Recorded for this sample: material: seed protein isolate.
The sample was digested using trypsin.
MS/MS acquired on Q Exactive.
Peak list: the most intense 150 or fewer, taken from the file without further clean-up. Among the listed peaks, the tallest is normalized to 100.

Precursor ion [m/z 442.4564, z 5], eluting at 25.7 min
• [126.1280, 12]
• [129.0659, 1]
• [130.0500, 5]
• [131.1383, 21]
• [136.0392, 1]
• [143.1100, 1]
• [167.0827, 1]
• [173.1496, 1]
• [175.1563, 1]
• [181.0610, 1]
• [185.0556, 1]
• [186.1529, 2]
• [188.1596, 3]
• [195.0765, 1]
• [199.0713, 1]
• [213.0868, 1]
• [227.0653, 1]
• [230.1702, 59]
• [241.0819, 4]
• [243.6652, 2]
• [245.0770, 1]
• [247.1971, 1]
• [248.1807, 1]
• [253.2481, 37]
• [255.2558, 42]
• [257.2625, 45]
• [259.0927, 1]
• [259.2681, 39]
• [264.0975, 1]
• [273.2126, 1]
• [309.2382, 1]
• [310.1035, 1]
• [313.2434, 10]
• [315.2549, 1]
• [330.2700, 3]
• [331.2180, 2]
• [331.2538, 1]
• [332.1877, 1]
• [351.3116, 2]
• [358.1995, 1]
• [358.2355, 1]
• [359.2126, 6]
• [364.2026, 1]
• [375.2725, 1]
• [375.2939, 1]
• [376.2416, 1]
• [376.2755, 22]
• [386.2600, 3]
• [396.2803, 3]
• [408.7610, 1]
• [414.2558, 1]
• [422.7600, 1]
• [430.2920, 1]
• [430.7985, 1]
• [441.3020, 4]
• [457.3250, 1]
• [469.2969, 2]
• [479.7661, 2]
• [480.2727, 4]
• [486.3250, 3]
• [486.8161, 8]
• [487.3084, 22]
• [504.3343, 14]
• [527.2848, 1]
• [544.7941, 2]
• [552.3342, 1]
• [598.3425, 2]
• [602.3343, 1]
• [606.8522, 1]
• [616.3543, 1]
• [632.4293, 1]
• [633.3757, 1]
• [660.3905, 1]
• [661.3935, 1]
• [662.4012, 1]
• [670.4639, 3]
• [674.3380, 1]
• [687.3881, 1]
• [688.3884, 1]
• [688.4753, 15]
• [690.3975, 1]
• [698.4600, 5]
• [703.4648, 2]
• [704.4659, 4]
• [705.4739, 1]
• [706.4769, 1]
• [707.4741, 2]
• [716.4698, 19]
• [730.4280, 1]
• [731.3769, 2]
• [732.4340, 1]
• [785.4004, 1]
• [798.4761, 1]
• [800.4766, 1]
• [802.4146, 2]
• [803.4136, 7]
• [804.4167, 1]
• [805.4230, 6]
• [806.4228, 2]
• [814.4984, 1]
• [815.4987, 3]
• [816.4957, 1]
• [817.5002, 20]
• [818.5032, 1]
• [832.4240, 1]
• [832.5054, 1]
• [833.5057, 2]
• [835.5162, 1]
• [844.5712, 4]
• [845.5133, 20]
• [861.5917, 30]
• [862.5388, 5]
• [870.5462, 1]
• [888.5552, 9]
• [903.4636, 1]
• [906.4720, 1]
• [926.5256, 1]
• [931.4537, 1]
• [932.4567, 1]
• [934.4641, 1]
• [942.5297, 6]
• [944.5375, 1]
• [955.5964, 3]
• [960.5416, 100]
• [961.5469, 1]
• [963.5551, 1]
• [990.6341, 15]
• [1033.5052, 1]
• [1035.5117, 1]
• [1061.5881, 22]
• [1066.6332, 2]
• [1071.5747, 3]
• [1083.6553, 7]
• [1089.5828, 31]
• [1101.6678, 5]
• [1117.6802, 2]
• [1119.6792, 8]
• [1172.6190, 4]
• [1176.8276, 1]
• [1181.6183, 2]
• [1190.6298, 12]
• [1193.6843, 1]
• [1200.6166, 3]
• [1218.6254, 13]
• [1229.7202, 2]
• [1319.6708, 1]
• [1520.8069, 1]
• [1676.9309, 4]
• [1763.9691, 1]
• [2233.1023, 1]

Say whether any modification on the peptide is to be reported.
Yes, it is modified: a TMT 6/10/11-plex tag on the N-terminus, a TMT 6/10/11-plex tag on K2, a TMT 6/10/11-plex tag on K8 and a TMT 6/10/11-plex tag on K10.

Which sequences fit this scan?
[TMT6plex]-EK[TMT6plex]EDEEEK[TMT6plex]QK[TMT6plex]
Confidence in the match: confident

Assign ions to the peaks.
126.1280 is reporter, 131.1383 is reporter, 227.0653 is int. ED-H2O, 230.1702 is tag ion, 241.0819 is int. EE-H2O, 245.0770 is int. ED, 259.0927 is int. EE, 331.2180 is a1, 359.2126 is b1, 376.2755 is y1, 414.2558 is b3-H2O(2+), 486.3250 is y2-H2O, 486.8161 is y4-H2O(2+), 487.3084 is y2-NH3, 504.3343 is y2, 602.3343 is int. K[TMT6plex]ED, 616.3543 is y6-NH3(2+), 674.3380 is b7(2+), 688.4753 is a2, 698.4600 is b2-H2O, 716.4698 is b2, 731.3769 is int. K[TMT6plex]EDE, 844.5712 is y3-NH3, 845.5133 is b3, 861.5917 is y3, 942.5297 is b4-H2O, 960.5416 is b4, 961.5469 is b4 M+1, 990.6341 is y4, 1061.5881 is a5, 1071.5747 is b5-H2O, 1089.5828 is b5, 1101.6678 is y5-H2O, 1119.6792 is y5, 1190.6298 is a6, 1200.6166 is b6-H2O, 1218.6254 is b6

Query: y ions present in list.
y1, y2, y3, y4 and y5.

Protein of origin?
Convicilin (CVCB, P13919, Pisum sativum), residues 113 to 122 (not unique: other genes encoding it, 2).